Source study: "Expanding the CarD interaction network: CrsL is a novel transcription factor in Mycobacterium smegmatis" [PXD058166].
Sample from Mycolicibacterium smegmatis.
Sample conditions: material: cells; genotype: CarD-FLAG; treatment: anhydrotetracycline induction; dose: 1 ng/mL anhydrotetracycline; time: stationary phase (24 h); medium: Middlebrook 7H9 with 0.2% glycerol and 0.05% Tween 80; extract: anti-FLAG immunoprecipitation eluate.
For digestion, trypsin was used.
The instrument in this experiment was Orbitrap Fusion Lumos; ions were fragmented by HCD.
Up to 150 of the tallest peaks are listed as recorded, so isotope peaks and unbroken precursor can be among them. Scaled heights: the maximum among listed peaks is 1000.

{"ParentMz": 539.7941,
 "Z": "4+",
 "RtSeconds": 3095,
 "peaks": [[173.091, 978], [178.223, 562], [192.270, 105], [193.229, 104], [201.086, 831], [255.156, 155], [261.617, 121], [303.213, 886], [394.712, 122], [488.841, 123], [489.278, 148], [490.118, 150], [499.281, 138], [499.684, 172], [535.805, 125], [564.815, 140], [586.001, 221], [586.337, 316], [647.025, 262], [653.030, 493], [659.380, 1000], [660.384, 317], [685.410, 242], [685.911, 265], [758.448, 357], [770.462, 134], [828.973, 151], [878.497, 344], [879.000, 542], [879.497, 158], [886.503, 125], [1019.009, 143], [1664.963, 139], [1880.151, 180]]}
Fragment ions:
* 303.21 = y2 +KR
* 489.28 = y4 +AD
* 659.38 = y6 +GL
* 758.45 = y7 +V
* 886.50 = y8 +Q
* 564.82 = y10++ +LE
* 685.41 = y12++ +KL
* 770.46 = y14++ +AV
* 878.50 = y16++ +TD
* 586.00 = y16+++
* 201.09 = b2 +AE
* 173.09 = a2
* 586.34 = y16+++ 13C
* 660.38 = y6 13C
* 685.91 = y12++ 13C
* 879.00 = y16++ 13C
* 879.50 = y16++ 13C2
Proposed sequence: AEAETDAVKLLEQVGLADKR
Conf.: very strong, 99%
Next best: nothing close
Precursor mass error: -0.5 ppm
Explained intensity: 68%
Bond coverage: 10 of 19
Protein's organism: Mycolicibacterium smegmatis
Precursor neutral mass: 2155.147 Da